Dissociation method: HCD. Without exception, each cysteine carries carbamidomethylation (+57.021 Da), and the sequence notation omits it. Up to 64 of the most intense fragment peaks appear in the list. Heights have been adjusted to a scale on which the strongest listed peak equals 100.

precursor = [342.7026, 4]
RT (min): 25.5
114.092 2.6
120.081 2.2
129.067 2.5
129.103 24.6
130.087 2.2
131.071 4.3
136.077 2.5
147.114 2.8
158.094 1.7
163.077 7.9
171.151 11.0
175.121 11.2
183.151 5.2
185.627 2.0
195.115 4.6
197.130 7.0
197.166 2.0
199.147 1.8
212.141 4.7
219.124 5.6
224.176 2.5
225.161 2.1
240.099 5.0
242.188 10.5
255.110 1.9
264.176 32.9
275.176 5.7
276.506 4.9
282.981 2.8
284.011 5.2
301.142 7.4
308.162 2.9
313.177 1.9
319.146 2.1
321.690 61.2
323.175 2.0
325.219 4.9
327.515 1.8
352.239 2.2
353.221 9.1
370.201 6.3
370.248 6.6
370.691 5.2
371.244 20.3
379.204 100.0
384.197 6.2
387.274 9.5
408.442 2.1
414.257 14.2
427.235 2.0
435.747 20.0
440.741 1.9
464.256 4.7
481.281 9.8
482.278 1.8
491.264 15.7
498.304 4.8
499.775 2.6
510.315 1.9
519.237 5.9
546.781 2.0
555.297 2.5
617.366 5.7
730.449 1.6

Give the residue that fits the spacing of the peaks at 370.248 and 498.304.
The interval measures 128.056 and matches glutamine (Q), residue mass 128.059.

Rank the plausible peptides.
KLQQLDDRPVR (0.99)

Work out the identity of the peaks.
175.121 is y1+, 371.244 is y3+, 264.176 is y4++, 321.690 is y5++, 379.204 is y6++, 435.747 is y7++, 499.775 is y8++, 242.188 is b2+, 370.248 is b3+, 185.627 is b3++, 498.304 is b4+, 158.094 is y1-NH3+, 510.315 is y4-NH3+, 313.177 is y5-NH3++, 370.201 is y6-H2O++, 370.691 is y6-NH3++, 427.235 is y7-NH3++, 491.264 is y8-NH3++, 555.297 is y9-NH3++, 224.176 is b2-H2O+, 225.161 is b2-NH3+, 352.239 is b3-H2O+, 353.221 is b3-NH3+, 481.281 is b4-NH3+, 197.130 is internal-PV